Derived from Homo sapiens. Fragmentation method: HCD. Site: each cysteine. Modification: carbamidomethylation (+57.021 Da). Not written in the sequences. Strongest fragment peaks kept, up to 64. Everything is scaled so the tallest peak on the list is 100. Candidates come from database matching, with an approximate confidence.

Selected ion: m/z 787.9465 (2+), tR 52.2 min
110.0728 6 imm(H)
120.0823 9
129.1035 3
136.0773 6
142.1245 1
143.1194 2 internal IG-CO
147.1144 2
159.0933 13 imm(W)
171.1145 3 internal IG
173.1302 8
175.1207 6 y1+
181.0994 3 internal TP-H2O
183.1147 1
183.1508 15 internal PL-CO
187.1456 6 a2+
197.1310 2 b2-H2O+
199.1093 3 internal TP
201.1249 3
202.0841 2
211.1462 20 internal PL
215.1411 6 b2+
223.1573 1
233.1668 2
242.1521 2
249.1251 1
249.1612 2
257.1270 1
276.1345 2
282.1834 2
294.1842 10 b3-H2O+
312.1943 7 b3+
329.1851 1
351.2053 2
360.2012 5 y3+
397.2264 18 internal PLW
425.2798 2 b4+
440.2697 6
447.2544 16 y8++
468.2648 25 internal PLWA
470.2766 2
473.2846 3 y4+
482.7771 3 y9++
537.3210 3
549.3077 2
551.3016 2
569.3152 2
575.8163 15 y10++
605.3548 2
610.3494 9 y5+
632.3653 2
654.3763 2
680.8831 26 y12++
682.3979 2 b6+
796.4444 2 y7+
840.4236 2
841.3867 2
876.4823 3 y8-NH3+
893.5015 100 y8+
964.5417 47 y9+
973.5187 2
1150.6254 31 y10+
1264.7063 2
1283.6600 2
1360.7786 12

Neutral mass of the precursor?
The neutral mass is 1573.878 Da, from (m/z − 1.00728) × 2.

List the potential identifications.
ITPLWAPSVHIGQR (99%)